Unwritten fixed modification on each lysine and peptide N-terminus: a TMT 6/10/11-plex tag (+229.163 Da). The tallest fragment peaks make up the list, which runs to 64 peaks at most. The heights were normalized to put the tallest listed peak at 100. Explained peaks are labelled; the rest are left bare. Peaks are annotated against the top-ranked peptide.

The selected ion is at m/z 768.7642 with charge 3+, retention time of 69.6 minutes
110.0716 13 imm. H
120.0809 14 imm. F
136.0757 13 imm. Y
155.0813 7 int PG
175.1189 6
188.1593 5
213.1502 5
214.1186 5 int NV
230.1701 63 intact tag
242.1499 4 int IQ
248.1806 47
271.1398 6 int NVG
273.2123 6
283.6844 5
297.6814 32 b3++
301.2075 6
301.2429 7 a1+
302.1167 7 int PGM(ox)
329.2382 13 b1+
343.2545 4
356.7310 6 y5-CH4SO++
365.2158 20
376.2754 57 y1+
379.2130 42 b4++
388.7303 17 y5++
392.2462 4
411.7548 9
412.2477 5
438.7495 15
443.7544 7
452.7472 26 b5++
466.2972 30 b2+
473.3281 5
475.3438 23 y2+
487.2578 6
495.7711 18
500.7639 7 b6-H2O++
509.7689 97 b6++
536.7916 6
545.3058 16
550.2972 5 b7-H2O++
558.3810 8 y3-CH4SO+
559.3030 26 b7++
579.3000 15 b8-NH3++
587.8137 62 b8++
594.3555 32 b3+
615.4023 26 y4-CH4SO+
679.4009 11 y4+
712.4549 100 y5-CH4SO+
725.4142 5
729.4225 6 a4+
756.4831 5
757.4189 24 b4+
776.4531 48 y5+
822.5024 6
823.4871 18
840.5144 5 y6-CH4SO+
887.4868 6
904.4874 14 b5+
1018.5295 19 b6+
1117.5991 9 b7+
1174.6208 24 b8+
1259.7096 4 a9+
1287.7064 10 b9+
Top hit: VHQYFNVGLIQPGM(ox)VK
How sure: 0.99
Could also be: none found
Mods: oxidation on M14
Molecular formula: C101[13C]8H172N24[15N]2O26S
Monoisotopic mass: 2303.2866 Da
Precursor error: -6.9 ppm
Intensity explained: 80%
From protein: Complement C3 (C3, A0A9L0RG95)
Residues: 1536-1551
Precursor neutral mass: 2303.271 Da

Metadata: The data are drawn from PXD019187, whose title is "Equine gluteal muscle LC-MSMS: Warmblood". The biological material was derived from Equus caballus. The sample: strain: Warmblood; material: gluteus medius muscle; mixed groups: myofibrillar myopathy and control horses in one TMT10 set; extract: RIPA buffer protein extract, tryptic peptides. enzyme=trypsin. The mass spectrometer used for acquisition was Q Exactive HF.